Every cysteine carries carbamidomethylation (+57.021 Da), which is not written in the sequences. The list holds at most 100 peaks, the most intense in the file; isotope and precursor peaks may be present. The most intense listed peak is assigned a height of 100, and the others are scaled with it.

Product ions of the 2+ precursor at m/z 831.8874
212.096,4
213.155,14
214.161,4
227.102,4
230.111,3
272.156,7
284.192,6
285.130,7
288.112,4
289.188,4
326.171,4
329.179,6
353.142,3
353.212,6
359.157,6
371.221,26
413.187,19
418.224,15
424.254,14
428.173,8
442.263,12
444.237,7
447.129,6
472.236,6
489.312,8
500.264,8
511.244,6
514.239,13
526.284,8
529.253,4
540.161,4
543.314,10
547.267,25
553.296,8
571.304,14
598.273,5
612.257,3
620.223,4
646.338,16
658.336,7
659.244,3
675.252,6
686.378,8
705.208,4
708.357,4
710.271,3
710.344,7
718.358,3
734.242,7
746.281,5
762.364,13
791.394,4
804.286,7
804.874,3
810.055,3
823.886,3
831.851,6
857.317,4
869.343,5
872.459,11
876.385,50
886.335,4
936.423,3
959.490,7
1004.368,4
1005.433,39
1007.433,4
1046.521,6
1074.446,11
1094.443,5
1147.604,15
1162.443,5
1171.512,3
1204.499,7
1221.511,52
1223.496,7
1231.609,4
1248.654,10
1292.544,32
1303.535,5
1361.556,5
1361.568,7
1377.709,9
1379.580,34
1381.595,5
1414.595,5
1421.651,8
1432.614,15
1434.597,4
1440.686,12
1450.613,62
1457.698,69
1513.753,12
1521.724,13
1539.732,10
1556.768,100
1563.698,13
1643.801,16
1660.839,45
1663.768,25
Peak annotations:
mz,ion
289.188,y3
418.224,y4
547.267,y5
646.338,y6
876.385,y8
1005.433,y9
1221.511,y11
1292.544,y12
1379.580,y13
1450.613,y14
1563.698,y15
213.155,b2
284.192,b3
371.221,b4
442.263,b5
571.304,b6
658.336,b7
272.156,y3-NH3
529.253,y5-H2O
1074.446,y10-H2O
1204.499,y11-NH3
1361.568,y13-H2O
1432.614,y14-H2O
353.212,b4-H2O
424.254,b5-H2O
553.296,b6-H2O
543.314,a6
230.111,internal ASA
359.157,internal ASAE
Suggested sequence: VLASAESEDDVEEAAK (confident, 99%)
Calculated monoisotopic mass: 1661.7632 Da
Mass error: -1.8 ppm
Share of listed intensity explained: 44%
Cleavages seen: 12 of 15
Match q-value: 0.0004
Precursor neutral mass: 1661.760 Da
Peptide ends: one end was not made by the enzyme

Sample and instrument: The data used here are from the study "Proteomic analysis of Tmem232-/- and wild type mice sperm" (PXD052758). Derived from Mus musculus. The sample: material: sperm from caudal epididymis; time: 8 weeks old; multiplexed genotypes: Tmem232 knockout and wild type. Digestion: trypsin. Analysis was carried out on timsTOF Pro. These are deconvoluted peaks, so an ion of higher charge, the precursor included, can appear at its 1+ m/z.